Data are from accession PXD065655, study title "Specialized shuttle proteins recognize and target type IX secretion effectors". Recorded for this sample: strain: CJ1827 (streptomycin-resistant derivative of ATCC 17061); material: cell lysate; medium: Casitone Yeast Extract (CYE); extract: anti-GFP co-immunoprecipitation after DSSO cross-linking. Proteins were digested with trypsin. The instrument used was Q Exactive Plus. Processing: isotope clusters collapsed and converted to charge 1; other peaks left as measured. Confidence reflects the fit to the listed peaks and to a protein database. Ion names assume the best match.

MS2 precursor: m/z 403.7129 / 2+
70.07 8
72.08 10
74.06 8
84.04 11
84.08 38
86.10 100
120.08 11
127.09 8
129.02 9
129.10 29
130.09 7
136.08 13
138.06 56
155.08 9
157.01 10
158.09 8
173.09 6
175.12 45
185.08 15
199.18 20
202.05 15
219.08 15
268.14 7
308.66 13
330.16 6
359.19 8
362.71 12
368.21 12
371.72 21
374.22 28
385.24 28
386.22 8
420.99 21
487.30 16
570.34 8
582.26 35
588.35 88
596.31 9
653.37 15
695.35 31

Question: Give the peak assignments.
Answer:
y1 +R	175.12
y3 +QA	374.22
y4 +I	487.30
y5 +T	588.35
b2 +AM[Oxidation]	219.08
y1-NH3	158.09
y5-H2O	570.34
y6-H2O++	359.19
b2-CH4SO	155.08
parent-CH4SO++	371.72
imm. T	74.06
imm. Q-NH3	84.04
imm. L/I	86.10

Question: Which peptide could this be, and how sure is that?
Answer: AM[Oxidation]TIQAR, probability 0.99

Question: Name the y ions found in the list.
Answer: y1, y3, y4 and y5.

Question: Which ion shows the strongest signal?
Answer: The annotation at m/z 86.10 is imm. L/I, which stands for the immonium ion of leucine or isoleucine.

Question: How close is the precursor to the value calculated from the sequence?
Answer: We calculate m/z 403.7131, so the error is -0.5 ppm.